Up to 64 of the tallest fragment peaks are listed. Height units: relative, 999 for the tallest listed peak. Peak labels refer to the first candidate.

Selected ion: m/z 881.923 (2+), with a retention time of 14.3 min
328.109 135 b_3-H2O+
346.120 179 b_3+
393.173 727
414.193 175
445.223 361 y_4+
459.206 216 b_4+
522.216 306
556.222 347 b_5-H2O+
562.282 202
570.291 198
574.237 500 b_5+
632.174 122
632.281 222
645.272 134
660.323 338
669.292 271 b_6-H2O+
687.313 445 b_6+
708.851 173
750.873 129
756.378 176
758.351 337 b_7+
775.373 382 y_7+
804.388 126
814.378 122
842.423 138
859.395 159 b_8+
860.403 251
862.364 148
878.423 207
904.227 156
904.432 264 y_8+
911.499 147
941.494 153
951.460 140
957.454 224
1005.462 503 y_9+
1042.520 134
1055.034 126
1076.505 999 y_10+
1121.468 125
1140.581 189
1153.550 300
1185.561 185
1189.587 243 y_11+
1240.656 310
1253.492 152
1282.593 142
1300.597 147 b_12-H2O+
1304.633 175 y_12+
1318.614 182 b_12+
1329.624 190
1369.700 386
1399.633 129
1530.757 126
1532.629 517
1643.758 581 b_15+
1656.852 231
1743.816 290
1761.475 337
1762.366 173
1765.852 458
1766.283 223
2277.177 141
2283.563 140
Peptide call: ETDIDIATEDKSPIDT
Reliability: 0.90
Mods: none | Elemental formula: C73H119N17O33 | Monoisotopic mass: 1761.8156 Da | Matched intensity: 40% | Cleavages seen: 9 of 15 | Protein match: Phosphodiesterase (Pde4b, B1AWC9) | Position in protein: 721-736 | Precursor neutral mass: 1761.831 Da | Order not fixed by the main ion series: E1-D3, D10-S12, P13-D15
Looks chimeric with: VMPSPKVSDTVVEPYN (2+), giving 393.173 y_3+ | 522.216 y_4+ | 1042.520 b_10+ | 1240.656 b_12+ | 1369.700 b_13+

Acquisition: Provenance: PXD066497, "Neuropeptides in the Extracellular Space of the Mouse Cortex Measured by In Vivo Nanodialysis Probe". Source organism: Mus musculus. Proteolytic digestion was not part of the sample preparation. What were the spectra measured on? timsTOF Pro.